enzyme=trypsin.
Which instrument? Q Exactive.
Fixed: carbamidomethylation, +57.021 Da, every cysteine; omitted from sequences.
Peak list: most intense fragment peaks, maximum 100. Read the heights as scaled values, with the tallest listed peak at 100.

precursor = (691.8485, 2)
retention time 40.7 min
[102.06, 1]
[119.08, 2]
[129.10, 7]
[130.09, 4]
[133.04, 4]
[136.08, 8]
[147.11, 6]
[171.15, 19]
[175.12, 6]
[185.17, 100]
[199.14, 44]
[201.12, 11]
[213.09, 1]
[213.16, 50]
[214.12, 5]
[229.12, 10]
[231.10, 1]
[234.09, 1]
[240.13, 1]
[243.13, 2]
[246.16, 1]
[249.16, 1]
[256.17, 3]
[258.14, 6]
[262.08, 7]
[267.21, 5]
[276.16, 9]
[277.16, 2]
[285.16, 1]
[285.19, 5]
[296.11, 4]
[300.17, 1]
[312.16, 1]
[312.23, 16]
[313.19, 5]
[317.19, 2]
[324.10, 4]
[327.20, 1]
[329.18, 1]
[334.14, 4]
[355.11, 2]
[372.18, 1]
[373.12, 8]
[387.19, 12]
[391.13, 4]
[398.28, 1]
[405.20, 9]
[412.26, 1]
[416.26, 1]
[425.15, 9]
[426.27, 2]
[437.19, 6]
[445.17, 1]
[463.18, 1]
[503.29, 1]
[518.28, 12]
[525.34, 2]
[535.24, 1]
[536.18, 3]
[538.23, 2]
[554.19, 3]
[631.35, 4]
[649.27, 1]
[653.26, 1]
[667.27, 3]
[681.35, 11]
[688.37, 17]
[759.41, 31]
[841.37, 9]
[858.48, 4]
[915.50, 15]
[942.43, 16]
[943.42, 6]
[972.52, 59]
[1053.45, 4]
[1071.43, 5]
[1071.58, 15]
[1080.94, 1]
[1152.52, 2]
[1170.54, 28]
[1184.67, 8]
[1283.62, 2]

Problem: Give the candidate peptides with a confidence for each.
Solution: VIVETCYLEEK
Probability correct: 0.99

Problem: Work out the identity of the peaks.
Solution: 102.06 (E immonium); 129.10 (y1-H2O); 130.09 (y1-NH3); 133.04 (C(cam) immonium); 136.08 (Y immonium); 147.11 (y1); 185.17 (a2); 201.12 (internal VE-CO); 213.09 (internal ET-H2O); 213.16 (b2); 229.12 (internal VE); 231.10 (internal ET); 234.09 (internal TC-CO); 243.13 (internal LE); 249.16 (internal YL-CO); 258.14 (y2-H2O); 262.08 (internal TC); 276.16 (y2); 277.16 (internal YL); 296.11 (internal CY-CO); 312.23 (b3); 324.10 (internal CY); 372.18 (internal LEE); 373.12 (internal ETC-H2O); 387.19 (y3-H2O); 391.13 (internal ETC); 405.20 (y3); 425.15 (internal TCY); 437.19 (internal CYL); 518.28 (y4); 535.24 (internal YLEE); 538.23 (internal TCYL); 681.35 (y5); 841.37 (y6); 942.43 (y7); 1053.45 (y8-H2O); 1152.52 (y9-H2O); 1170.54 (y9); 1283.62 (y10)
Probably mixed in: VVIVGGVAGGASVAAR (2+), giving 175.12 (y1); 199.14 (b2); 246.16 (y2); 317.19 (y3); 416.26 (y4); 503.29 (y5); 525.34 (b6); 631.35 (y7); 688.37 (y8); 759.41 (y9); 858.48 (y10); 915.50 (y11); 972.52 (y12)